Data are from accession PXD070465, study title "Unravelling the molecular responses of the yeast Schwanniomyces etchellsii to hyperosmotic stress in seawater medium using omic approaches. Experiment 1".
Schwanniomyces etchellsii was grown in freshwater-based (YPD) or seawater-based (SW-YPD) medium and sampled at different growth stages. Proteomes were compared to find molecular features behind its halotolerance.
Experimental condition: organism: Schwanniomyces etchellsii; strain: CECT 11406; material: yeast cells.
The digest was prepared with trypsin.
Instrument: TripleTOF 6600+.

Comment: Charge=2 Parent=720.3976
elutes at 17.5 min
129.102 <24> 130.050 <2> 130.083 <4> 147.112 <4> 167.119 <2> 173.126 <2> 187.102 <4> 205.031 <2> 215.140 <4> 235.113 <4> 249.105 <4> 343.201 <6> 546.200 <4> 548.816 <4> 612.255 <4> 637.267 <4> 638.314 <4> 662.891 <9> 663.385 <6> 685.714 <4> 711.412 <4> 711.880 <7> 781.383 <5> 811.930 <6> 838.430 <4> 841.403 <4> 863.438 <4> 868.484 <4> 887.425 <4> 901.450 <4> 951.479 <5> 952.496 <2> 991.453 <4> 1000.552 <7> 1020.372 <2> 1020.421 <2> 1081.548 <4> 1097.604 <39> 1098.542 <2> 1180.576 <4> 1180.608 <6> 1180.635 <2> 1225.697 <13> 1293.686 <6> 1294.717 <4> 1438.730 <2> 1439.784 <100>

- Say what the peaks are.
  129.102 y1-H2O, 147.112 y1, 343.201 b3, 662.891 y11++, 711.880 prec-NH3++, 1000.552 y8, 1081.548 b9, 1097.604 y9, 1180.608 b10, 1225.697 y10, 1293.686 b11

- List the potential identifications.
  DVKPLFEHDVIK (very high)

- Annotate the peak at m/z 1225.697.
  The identity of the m/z 1225.697 peak is y10: the last 10 residues (KPLFEHDVIK), charge 1+.

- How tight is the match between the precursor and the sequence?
  Calculated m/z: 720.3983; error: -0.9 ppm.

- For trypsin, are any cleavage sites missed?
  Zero missed sites.

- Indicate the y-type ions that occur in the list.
  y1, y8, y9, y10 and y11.